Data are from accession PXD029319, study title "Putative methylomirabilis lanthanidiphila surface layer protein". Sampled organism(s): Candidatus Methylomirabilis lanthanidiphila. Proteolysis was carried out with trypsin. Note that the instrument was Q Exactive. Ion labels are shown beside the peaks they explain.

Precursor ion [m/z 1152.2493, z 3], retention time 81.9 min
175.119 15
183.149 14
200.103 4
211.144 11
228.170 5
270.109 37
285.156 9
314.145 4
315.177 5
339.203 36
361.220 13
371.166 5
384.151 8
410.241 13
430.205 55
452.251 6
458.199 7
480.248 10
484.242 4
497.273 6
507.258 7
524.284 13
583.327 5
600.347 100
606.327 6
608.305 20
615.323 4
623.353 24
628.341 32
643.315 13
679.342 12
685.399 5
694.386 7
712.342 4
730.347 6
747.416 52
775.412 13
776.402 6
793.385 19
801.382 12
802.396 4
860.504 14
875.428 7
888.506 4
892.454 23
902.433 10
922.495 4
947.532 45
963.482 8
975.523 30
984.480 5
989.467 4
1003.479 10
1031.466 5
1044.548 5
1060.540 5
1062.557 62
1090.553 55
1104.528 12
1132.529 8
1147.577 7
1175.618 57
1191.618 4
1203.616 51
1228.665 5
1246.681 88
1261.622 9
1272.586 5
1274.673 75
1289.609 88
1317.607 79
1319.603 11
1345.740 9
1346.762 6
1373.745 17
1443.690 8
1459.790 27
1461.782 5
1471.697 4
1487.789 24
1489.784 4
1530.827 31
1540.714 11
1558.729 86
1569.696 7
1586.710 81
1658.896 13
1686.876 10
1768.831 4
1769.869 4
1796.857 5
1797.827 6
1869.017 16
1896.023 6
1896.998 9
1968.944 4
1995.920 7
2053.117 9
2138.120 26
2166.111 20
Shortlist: no confident match
Precursor neutral mass: 3453.726 Da